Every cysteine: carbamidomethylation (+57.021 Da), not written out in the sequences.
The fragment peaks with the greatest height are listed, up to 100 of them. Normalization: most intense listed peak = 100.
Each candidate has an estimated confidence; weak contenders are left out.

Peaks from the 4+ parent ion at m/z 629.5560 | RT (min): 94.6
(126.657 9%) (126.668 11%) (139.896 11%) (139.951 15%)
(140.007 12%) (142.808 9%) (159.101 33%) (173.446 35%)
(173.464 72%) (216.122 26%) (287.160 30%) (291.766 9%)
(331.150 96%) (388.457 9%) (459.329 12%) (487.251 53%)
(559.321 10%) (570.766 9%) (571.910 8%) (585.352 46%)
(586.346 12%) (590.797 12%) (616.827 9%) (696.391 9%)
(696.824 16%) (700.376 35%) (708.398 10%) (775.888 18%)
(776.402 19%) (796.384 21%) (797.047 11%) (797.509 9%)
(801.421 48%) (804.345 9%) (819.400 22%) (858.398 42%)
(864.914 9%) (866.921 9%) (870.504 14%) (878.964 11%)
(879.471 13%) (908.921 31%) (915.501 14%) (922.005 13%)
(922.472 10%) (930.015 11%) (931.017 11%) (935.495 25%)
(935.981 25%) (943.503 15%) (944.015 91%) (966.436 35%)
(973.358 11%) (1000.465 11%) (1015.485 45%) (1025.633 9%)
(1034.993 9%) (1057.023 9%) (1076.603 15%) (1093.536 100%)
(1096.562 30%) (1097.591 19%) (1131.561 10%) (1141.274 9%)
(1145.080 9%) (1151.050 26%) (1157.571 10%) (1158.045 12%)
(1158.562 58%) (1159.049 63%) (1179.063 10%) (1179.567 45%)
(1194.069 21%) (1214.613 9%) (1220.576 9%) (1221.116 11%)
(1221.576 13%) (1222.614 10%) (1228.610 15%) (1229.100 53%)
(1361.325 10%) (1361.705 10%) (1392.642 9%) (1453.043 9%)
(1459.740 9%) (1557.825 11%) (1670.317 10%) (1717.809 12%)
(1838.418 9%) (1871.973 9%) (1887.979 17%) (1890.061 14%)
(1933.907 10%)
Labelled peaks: 1093.536 -> c19++; 331.150 -> z3; 487.251 -> z4; 801.421 -> c8; 585.352 -> c6; 1015.485 -> c18++; 1179.567 -> c21++; 858.398 -> z14++; 700.376 -> c7; 966.436 -> z8; 159.101 -> z1; 908.921 -> z15++; 216.122 -> z2; 1151.050 -> c20++; 775.888 -> c14++; 1158.045 -> z20++
Call: (ac)-AAAVGRDTLPEHWSYGVCRDGR
Conf.: 90%
Formula: C107H163N35O34S; Precursor mass error: +5.0 ppm; Source protein: Pleckstrin homology domain-containing family A member 7 (Plekha7, Q3UIL6); Species: Mus musculus; Residues whose order the peaks leave open: A1-A2, A3-R6, L9-S14, Y15-C18

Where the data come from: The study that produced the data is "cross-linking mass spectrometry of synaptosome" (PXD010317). Sample: Mus musculus. Sample details: run type: fraction series; strain: C57BL/6; material: cerebellum; extract: synaptosome fraction; treatment: DSSO cross-linking; fraction: SCX fraction 19. For digestion, trypsin was used. Mass spectrometer: LTQ Orbitrap Elite. Fragmentation method: ETD.